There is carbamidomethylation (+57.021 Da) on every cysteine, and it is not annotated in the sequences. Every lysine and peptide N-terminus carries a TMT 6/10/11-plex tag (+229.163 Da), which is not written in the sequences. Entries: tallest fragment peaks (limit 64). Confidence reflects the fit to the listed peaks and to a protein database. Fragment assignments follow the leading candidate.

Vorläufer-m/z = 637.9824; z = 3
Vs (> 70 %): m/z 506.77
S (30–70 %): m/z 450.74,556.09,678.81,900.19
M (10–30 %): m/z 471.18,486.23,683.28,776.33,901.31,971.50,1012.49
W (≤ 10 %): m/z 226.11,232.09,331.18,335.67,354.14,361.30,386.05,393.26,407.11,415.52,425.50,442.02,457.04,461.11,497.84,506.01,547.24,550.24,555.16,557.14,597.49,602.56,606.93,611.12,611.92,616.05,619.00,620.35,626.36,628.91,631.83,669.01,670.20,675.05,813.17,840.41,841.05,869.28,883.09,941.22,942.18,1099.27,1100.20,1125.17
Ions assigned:
232.09: y2+
361.30: y3+
450.74: y7++
471.18: b6++
486.23: y8++
497.84: b7-H2O++
506.77: b7++
547.24: y4+
550.24: y9++
556.09: b3+
557.14: b3+ M+1
678.81: y11++
683.28: b10++
776.33: b11++
841.05: b12++
900.19: y7+
901.31: y7+ M+1
971.50: y8+
1012.49: b7+
Matches: {"TPQPCQAPQQWEGR": 0.99}
Modified residues: only the fixed ones | Chemical formula: C79[13C]4H127N24[15N]O25S | Precursor error: -0.3 ppm | Bonds covered: 7 of 13 | Organism: Mus musculus | Termini: one end was not made by the enzyme

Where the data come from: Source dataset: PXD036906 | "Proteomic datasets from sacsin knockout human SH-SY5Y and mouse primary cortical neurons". Sample source (organism): Mus musculus. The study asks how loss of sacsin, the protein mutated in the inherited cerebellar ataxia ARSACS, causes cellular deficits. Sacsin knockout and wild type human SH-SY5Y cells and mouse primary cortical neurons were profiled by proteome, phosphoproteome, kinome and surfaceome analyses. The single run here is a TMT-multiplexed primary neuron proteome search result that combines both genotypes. Protease used: trypsin. Peptides were fragmented with CID. Fragments were measured at unit resolution, so match them within 0.5 m/z.